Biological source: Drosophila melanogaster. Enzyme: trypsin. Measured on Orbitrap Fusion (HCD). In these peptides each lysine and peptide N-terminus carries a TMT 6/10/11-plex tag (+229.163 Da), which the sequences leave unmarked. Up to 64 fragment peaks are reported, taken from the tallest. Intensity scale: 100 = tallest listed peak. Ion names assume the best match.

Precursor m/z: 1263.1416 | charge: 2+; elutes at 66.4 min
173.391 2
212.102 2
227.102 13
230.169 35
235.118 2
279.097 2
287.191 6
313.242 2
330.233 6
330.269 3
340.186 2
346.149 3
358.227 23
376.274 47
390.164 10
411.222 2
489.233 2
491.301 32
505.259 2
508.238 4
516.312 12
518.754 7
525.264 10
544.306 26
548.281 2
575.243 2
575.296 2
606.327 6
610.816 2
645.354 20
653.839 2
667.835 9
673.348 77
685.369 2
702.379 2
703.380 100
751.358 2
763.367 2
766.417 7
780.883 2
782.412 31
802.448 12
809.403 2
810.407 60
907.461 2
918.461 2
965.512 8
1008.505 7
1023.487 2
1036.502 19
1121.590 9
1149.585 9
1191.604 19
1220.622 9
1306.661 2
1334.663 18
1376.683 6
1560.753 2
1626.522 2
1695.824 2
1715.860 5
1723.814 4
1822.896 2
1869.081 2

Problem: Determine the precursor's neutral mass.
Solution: 2524.269 Da, calculated as (m/z − 1.00728) × 2.

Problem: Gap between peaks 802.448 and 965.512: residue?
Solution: The peaks are 163.064 apart, matching tyrosine (Y) with residue mass 163.063.

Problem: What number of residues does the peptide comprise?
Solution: The peptide is 18 residues long.

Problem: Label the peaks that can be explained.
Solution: {"376.274": "y1", "491.301": "y2", "606.327": "y3", "703.380": "y4", "802.448": "y5", "965.512": "y6", "1191.604": "y8", "1376.683": "y10", "1715.860": "y13", "287.191": "b1", "358.227": "b2", "544.306": "b3", "673.348": "b4", "810.407": "b5", "907.461": "b6", "1036.502": "b7", "1149.585": "b8", "1220.622": "b9", "610.816": "b9²⁺", "1334.663": "b10", "667.835": "b10²⁺", "1560.753": "b12", "780.883": "b12²⁺", "1723.814": "b13", "1822.896": "b14", "685.369": "y4-H2O", "330.233": "a2", "516.312": "a3", "645.354": "a4", "782.412": "a5", "1008.505": "a7", "1121.590": "a8", "1306.661": "a10", "1695.824": "a13", "212.102": "internal NP", "227.102": "internal PE", "235.118": "internal HP", "340.186": "internal PEI", "390.164": "internal PEY", "411.222": "internal PEIA", "489.233": "internal PEYV", "525.264": "internal PEIAN", "230.169": "cleaved tag"}

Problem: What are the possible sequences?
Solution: {"GAWEHPEIANPEYVPDDK": 0.99}

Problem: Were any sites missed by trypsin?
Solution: None.

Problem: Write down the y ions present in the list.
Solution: y1, y2, y3, y4, y5, y6, y8, y10 and y13.